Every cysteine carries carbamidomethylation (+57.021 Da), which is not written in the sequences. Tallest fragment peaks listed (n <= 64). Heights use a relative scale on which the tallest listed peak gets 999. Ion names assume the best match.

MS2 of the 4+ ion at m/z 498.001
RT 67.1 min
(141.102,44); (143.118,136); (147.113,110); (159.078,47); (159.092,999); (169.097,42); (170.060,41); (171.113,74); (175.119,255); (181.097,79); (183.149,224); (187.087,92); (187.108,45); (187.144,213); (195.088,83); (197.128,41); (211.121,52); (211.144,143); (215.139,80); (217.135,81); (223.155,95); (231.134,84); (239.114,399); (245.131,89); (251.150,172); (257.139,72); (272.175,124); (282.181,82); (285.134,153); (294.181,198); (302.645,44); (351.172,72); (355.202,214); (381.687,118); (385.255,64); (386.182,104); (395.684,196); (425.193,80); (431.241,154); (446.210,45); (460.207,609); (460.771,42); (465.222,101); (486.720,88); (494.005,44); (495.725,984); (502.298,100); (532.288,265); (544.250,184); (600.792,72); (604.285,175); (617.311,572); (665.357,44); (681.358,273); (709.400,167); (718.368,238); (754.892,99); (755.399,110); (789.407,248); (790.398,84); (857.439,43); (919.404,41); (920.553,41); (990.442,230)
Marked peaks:
  147.113 y1
  294.181 y2
  431.241 y3
  532.288 y4
  718.368 y5
  789.407 y6
  251.150 b2
  245.131 b4 2+
  604.285 b5
  302.645 b5 2+
  395.684 b6 2+
  919.404 b7
  460.207 b7 2+
  990.442 b8
  495.725 b8 2+
  544.250 b9 2+
  600.792 b10 2+
  351.172 y5-NH3 2+
  486.720 b8-H2O 2+
  223.155 a2
  141.102 AP-CO internal
  169.097 AP internal
  183.149 PL-CO internal
  187.144 LT-CO internal
  197.128 LT-H2O internal
  211.144 PL internal
  215.139 LT internal
  239.114 TH internal
  257.139 HF-CO internal
  282.181 APL internal
  285.134 HF internal
  386.182 THF internal
  425.193 WTH internal
  159.092 W immonium
Matches:
- HLTHDWEAPLAWTHFK [0.99]
PTMs: none | Molecular formula: C95H129N25O23 | Bonds covered: 13 of 15 | Protein: Chaperone protein HtpG (htpG, Q1CZI7) | Protein positions: 261-276 | Protein's organism: Myxococcus xanthus | Measured neutral mass: 1987.975 Da | Order not fixed by the main ion series: H1-L2, T3-H4

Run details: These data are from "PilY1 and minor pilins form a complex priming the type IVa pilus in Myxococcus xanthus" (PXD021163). The origin of the sample is Myxococcus xanthus DK 1622. Conditions of this sample: strain: DK1622 derivative. Enzyme used for proteolysis: trypsin. The mass spectrometer used for acquisition was Q Exactive.